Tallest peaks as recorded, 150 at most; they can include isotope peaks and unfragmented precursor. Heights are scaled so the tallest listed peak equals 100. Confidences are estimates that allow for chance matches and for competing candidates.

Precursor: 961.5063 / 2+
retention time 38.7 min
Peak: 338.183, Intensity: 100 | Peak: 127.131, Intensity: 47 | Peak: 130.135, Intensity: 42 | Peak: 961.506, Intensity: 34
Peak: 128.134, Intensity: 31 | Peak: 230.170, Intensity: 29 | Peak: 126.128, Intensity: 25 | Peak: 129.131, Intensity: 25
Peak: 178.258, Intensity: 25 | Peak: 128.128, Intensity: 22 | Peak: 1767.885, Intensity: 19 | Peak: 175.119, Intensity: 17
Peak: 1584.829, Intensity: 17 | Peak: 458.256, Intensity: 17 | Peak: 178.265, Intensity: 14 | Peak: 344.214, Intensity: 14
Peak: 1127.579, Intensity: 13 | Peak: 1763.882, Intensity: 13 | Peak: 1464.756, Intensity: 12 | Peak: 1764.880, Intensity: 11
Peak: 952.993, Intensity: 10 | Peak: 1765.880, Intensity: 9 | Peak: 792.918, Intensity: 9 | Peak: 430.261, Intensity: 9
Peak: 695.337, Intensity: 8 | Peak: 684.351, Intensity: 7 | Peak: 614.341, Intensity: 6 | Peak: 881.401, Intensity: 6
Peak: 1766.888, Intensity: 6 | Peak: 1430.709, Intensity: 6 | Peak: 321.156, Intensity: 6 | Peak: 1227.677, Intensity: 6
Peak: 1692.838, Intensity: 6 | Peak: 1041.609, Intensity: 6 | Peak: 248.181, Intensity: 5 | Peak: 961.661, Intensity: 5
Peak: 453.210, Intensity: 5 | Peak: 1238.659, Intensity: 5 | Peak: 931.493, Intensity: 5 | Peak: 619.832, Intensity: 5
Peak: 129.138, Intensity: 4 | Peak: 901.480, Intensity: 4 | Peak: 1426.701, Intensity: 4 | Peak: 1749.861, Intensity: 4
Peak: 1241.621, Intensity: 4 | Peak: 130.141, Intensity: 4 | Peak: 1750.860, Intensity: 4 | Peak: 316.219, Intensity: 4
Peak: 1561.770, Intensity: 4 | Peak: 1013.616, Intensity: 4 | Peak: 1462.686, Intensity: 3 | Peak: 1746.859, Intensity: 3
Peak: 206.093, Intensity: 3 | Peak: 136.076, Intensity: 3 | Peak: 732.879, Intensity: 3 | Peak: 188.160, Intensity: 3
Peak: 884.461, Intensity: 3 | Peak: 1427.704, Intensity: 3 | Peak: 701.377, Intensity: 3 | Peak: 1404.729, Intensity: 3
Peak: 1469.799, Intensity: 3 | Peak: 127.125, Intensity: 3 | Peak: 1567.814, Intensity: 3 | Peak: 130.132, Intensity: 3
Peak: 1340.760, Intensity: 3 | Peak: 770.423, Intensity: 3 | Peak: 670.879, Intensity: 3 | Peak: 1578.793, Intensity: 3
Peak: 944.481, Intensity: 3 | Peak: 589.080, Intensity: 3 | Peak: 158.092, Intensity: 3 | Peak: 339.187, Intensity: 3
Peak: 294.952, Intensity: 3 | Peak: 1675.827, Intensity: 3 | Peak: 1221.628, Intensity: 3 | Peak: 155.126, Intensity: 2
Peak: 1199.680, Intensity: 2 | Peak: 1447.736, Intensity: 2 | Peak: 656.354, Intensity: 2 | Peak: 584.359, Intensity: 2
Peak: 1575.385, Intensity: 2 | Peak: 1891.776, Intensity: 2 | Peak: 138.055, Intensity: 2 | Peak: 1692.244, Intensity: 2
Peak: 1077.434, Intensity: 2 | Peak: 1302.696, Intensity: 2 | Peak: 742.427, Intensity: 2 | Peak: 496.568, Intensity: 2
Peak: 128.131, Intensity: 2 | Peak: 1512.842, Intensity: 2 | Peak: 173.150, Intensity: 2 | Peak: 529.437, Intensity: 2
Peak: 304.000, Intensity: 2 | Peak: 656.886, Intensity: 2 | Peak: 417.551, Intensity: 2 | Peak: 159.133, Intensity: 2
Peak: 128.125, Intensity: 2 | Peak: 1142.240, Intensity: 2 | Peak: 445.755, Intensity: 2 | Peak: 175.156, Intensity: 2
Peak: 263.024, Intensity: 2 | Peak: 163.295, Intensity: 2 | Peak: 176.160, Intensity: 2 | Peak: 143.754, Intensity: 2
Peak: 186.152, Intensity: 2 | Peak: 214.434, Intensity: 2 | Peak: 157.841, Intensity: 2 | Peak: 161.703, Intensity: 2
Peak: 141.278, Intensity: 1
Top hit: [TMT6plex]-NNPEK[TMT6plex]GEIEDYR
Match confidence: 0.99
Modified residues: a TMT 6/10/11-plex tag on the N-terminus and a TMT 6/10/11-plex tag on K5 | Share of listed intensity explained: 71% | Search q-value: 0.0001 | Residues the ladder does not order: P3-E4, G6-E7
Peak assignments: 126.128 is tag reporter; 127.125 is tag reporter; 127.131 is tag reporter; 128.125 is tag reporter; 128.128 is tag reporter; 128.131 is tag reporter; 128.134 is tag reporter; 129.131 is tag reporter; 129.138 is tag reporter; 130.132 is tag reporter; 130.135 is tag reporter; 130.141 is tag reporter; 136.076 is Y immonium; 158.092 is y1-NH3; 175.119 is y1; 230.170 is intact tag; 316.219 is a1; 321.156 is y2-NH3; 338.183 is y2; 339.187 is y2 13C; 344.214 is b1; 430.261 is a2; 453.210 is y3; 458.256 is b2; 584.359 is int(PEK[TMT6plex]); 614.341 is b7++; 619.832 is y8++; 656.354 is a4; 670.879 is b8++; 684.351 is b4; 695.337 is y5; 732.879 is y10++; 770.423 is int(PEK[TMT6plex]GE); 792.918 is b10++; 881.401 is y7; 952.993 is prec-NH3++; 961.506 is prec++; 1013.616 is a5; 1041.609 is b5; 1199.680 is a7; 1221.628 is y8-NH3; 1227.677 is b7; 1238.659 is y8; 1340.760 is b8; 1447.736 is y10-NH3; 1464.756 is y10; 1469.799 is b9; 1561.770 is y11-NH3; 1567.814 is b10-NH3; 1578.793 is y11; 1584.829 is b10

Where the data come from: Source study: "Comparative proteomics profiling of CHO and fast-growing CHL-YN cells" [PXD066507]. The biological material was derived from Cricetulus griseus. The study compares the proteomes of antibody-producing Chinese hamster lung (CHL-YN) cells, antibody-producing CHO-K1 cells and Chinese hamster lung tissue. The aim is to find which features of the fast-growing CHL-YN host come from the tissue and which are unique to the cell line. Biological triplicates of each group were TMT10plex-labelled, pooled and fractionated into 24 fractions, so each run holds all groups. Experimental condition: tmt channels: CHO-K1-IgG cells, CHL-YN-IgG cells, lung tissue (triplicates); fraction: 24. Digestion enzyme: trypsin. Fragmentation by HCD; spectra measured on Orbitrap Fusion Lumos.